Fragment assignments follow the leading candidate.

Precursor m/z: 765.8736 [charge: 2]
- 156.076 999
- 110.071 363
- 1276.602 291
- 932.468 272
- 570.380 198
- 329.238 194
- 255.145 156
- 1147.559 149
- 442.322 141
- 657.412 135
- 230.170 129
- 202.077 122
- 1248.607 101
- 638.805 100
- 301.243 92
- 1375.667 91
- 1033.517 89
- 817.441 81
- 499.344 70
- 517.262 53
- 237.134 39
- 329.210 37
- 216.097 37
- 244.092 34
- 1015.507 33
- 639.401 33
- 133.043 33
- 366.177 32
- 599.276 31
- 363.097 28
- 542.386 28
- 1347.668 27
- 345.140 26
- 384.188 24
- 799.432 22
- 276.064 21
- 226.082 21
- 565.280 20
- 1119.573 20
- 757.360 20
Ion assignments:
156.076  y1 +H
255.145  y2 +V
384.188  y3 +E
599.276  y5 +TN
329.238  b1 +(+229.16)-V
442.322  b2 +I
499.344  b3 +G
570.380  b4 +A
657.412  b5 +S
817.441  b6 +C(+57.02)
932.468  b7 +D
1033.517  b8 +T
1147.559  b9 +N
1276.602  b10 +E
1375.667  b11 +V
237.134  y2-H2O
366.177  y3-H2O
639.401  b5-H2O
799.432  b6-H2O
1015.507  b8-H2O
301.243  a1
542.386  a4
1248.607  a10
1347.668  a11
757.360  prec-NH3^2
216.097  TN internal
226.082  NE-H2O internal
244.092  NE internal
276.064  C(+57.02)D internal
345.140  TNE internal
363.097  SC(+57.02)D internal
110.071  imm H
133.043  imm C(cam)
230.170  intact tag
Rank 1: (+229.16)-VIGASC(+57.02)DTNEVH
Estimated confidence: 99%
Also possible: -
Modifications: a TMT 6/10/11-plex tag on the N-terminus and carbamidomethylation on C6 | Calculated mass: 1529.7347 Da | Neutral mass: 1529.733 Da | Peptide ends: one end was not made by the enzyme | Residues whose order the peaks leave open: none

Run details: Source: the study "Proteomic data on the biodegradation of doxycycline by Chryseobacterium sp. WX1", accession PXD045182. Organism: Chryseobacterium sp. P567. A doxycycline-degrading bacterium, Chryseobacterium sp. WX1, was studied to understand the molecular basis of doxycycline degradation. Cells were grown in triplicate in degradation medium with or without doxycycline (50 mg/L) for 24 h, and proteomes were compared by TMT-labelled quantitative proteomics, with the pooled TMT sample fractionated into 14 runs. The sample: strain: WX1; material: cells; time: 24 h; medium: doxycycline degradation medium. Proteolysis was carried out with trypsin. Run on Orbitrap Exploris 480, fragmented with HCD.